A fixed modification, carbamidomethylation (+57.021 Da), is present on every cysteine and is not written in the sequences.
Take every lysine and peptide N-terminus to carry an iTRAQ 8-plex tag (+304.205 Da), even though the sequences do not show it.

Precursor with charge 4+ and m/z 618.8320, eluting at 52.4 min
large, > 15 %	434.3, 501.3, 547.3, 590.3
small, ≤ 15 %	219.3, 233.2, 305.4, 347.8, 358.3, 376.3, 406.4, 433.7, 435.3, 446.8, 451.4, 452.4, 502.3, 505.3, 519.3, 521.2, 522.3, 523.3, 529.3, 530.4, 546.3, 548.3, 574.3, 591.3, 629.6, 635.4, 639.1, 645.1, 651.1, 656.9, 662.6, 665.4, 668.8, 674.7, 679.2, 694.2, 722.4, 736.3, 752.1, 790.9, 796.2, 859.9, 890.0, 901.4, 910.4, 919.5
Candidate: TSNSPTPDDELFQTLAK
Match probability: 90%
Modified residues: only the fixed ones | Chemical formula: C94[13C]14H174N26[15N]2O37 | Error: -0.7 ppm | Matched intensity: 27% | Backbone bonds with an ion: 4 of 16 | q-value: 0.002
Ion assignments: 590.3: b3-NH3; 434.3: y1-NH3; 522.3: y2; 451.4: y1; 910.4: b14-H2O^2; 591.3: b3-NH3 isotope; 722.4: b11-H2O^2; 790.9: y11^2; 694.2: b4; 523.3: y2 isotope; 452.4: y1 isotope; 435.3: y1-NH3 isotope

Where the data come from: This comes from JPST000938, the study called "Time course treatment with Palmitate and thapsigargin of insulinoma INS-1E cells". Sampled organism(s): Rattus rattus. Conditions of this sample: material: INS-1E insulinoma cells; strain: INS-1E. Peptides were produced with trypsin as the protease. Acquisition: CID on LTQ Orbitrap Velos. Fragment m/z values are accurate only to about 0.5.